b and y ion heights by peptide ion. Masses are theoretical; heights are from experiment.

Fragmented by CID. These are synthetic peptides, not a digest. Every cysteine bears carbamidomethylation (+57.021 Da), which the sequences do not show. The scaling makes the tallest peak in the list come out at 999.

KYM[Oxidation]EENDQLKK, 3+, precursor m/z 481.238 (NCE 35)
147.11 / 70 y1; 258.68 / 40 y4++; 275.21 / 30 y2; 284.63 / 30 b4++;
292.17 / 100 b2; 316.19 / 120 y5++; 349.15 / 120 b5++; 373.21 / 200 y6++;
388.29 / 50 y3; 406.17 / 250 b6++; 437.74 / 350 y7++; 439.20 / 360 b3;
463.68 / 390 b7++; 502.26 / 999 y8++; 516.35 / 40 y4; 527.71 / 130 b8++;
568.24 / 250 b4; 575.77 / 80 y9++; 584.25 / 30 b9++; 631.38 / 120 y5;
648.30 / 390 b10++; 657.31 / 330 y10++; 697.29 / 280 b5; 745.42 / 130 y6;
811.33 / 10 b6; 926.36 / 10 b7; 1054.41 / 20 b8

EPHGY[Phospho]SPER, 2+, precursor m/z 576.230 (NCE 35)
463.18 / 999 y7++; 488.25 / 10 y4; 511.71 / 90 y8++; 788.30 / 20 y6

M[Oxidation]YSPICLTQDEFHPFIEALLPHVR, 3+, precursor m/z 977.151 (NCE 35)
311.11 / 60 b2; 398.14 / 60 b3; 411.25 / 10 y3; 508.30 / 100 y4;
597.85 / 10 y10++; 608.27 / 30 b5; 621.38 / 40 y5; 646.38 / 40 y11++;
714.91 / 20 y12++; 734.47 / 20 y6; 768.31 / 20 b6; 788.44 / 40 y13++;
805.50 / 60 y7; 819.85 / 10 b13++; 852.96 / 40 y14++; 868.38 / 60 b14++;
881.39 / 40 b7; 910.48 / 70 y15++; 934.55 / 50 y8; 941.91 / 20 b15++;
1025.03 / 240 y17++; 1047.63 / 20 y9; 1081.57 / 120 y18++; 1098.49 / 20 b18++;
1110.50 / 30 b9; 1155.03 / 30 b19++; 1161.59 / 330 y19++; 1194.70 / 20 y10;
1211.58 / 40 b20++; 1218.13 / 40 y20++; 1225.52 / 10 b10; 1266.66 / 999 y21++;
1291.75 / 90 y11; 1310.17 / 370 y22++; 1328.63 / 10 b22++; 1391.70 / 20 y23++;
1428.81 / 10 y12

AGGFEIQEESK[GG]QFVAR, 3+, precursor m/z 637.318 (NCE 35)
186.09 / 10 b3; 246.16 / 100 y2; 246.65 / 10 y4++; 310.68 / 20 y5++;
333.16 / 70 b4; 345.22 / 170 y3; 431.75 / 150 y6++; 462.20 / 120 b5;
475.26 / 290 y7++; 492.29 / 360 y4; 539.79 / 110 y8++; 575.28 / 230 b6;
604.31 / 300 y9++; 620.35 / 380 y5; 645.80 / 30 b11++; 668.34 / 280 y10++;
703.34 / 100 b7; 709.83 / 110 b12++; 724.88 / 999 y11++; 783.37 / 60 b13++;
789.40 / 809 y12++; 832.38 / 90 b8; 832.90 / 80 b14++; 862.49 / 240 y6;
868.42 / 20 b15++; 891.44 / 789 y14++; 919.96 / 400 y15++; 949.52 / 30 y7;
961.43 / 80 b9; 1048.46 / 30 b10; 1078.56 / 20 y8; 1207.61 / 20 y9;
1290.60 / 10 b11

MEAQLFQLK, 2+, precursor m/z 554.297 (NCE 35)
260.20 / 70 y2; 261.09 / 370 b2; 332.13 / 140 b3; 388.26 / 150 y3;
424.26 / 60 y7++; 460.19 / 110 b4; 488.78 / 30 y8++; 535.32 / 450 y4;
573.27 / 150 b5; 648.41 / 300 y5; 720.34 / 90 b6; 776.47 / 220 y6;
847.50 / 999 y7; 848.40 / 430 b7; 961.48 / 100 b8; 976.55 / 140 y8

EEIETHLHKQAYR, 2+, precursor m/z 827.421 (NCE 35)
259.09 / 30 b2; 338.18 / 40 y2; 370.17 / 20 b6++; 409.22 / 140 y3;
458.26 / 30 y7++; 501.22 / 30 b4; 526.79 / 120 y8++; 537.28 / 370 y4;
559.29 / 20 b9++; 577.31 / 639 y9++; 602.27 / 30 b5; 623.31 / 40 b10++;
641.84 / 240 y10++; 658.83 / 10 b11++; 665.37 / 460 y5; 698.38 / 779 y11++;
739.33 / 190 b6; 740.36 / 80 b12++; 762.90 / 370 y12++; 802.43 / 999 y6;
852.41 / 260 b7; 915.52 / 629 y7; 989.47 / 220 b8; 1052.57 / 390 y8;
1117.56 / 150 b9; 1153.62 / 230 y9; 1245.62 / 10 b10; 1282.67 / 80 y10;
1316.66 / 50 b11; 1395.75 / 20 y11; 1479.72 / 60 b12

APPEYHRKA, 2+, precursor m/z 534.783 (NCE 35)
169.10 / 70 b2; 256.16 / 10 y4++; 266.15 / 10 b3; 348.16 / 10 b6++;
374.25 / 70 y3; 395.19 / 40 b4; 426.21 / 20 b7++; 450.74 / 450 y7++;
490.26 / 370 b8++; 499.26 / 999 y8++; 511.31 / 90 y4; 558.26 / 50 b5;
674.37 / 120 y5; 695.31 / 40 b6; 803.42 / 90 y6; 851.42 / 30 b7;
900.47 / 979 y7